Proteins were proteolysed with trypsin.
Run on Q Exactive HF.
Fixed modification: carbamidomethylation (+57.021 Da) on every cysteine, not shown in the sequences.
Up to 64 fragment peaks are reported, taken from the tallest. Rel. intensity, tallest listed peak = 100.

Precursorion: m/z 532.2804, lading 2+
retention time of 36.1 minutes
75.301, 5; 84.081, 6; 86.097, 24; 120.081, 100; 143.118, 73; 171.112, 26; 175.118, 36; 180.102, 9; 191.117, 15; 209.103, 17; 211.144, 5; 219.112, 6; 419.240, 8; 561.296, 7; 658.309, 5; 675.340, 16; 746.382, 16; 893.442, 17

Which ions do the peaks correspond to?
175.118 y1
561.296 y5
746.382 y7
893.442 y8
171.112 b2
675.340 b7
658.309 b7-NH3
143.118 a2
191.117 internal FA-CO
219.112 internal FA
120.081 imm(F)

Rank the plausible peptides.
- AVFANTAVDR	99%

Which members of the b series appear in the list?
b2 and b7.

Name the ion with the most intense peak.
Assignment for m/z 120.081: imm(F), i.e. the immonium ion of phenylalanine.